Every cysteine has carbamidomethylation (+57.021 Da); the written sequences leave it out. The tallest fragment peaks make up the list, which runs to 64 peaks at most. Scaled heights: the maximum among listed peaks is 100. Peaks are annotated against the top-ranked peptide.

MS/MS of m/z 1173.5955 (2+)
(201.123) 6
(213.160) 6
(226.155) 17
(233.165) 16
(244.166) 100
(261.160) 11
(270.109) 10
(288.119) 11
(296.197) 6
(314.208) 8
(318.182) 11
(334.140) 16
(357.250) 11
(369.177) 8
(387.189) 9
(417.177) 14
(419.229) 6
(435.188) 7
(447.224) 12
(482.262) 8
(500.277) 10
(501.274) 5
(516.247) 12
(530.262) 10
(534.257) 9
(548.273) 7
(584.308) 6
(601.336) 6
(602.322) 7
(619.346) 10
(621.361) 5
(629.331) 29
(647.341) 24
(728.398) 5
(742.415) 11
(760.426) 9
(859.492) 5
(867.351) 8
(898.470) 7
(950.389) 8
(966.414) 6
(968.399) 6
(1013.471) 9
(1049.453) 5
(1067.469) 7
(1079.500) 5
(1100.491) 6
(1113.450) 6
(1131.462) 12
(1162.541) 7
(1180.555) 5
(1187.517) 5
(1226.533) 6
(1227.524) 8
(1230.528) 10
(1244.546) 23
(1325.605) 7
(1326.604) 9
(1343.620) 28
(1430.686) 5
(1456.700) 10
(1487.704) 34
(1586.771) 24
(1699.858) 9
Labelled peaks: internal TV at 201.123, internal VI at 213.160, y2-18 at 226.155, a2 at 233.165, y2 at 244.166, b2 at 261.160, internal GET-18 at 270.109, internal GET at 288.119, internal TVI-18 at 296.197, internal TVI at 314.208, b3 at 318.182, internal FGE at 334.140, y3 at 357.250, internal GETV at 387.189, a4 at 419.229, internal FGET at 435.188, b4 at 447.224, b5-18 at 530.262, b5 at 548.273, a6 at 619.346, y5 at 621.361, b6-18 at 629.331, b6 at 647.341, b7-18 at 742.415, b7 at 760.426, b8 at 859.492, y7 at 898.470, y12 at 1430.686, y13 at 1487.704, y14 at 1586.771, y15 at 1699.858
Interpretation: LFGETVIVGSSKDDNYTYIPK, 99%
Elemental formula: C107H164N24O35 | Calculated monoisotopic mass: 2345.1791 Da | Intensity explained: 61% | Cleavages seen: 12 of 20 | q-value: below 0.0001 | Source protein: Phosphoserine aminotransferase (serC, A5FH28) | Position in protein: 112-132 | Measured neutral mass: 2345.176 Da

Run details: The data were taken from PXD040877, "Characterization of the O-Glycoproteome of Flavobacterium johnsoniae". The sample derives from Flavobacterium johnsoniae UW101. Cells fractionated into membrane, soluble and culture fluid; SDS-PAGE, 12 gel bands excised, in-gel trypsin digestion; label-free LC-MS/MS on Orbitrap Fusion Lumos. Conditions of this sample: strain: UW101; extract: SDS-PAGE gel bands, trypsin digest. The sample was digested using trypsin. Acquired on Orbitrap Fusion Lumos.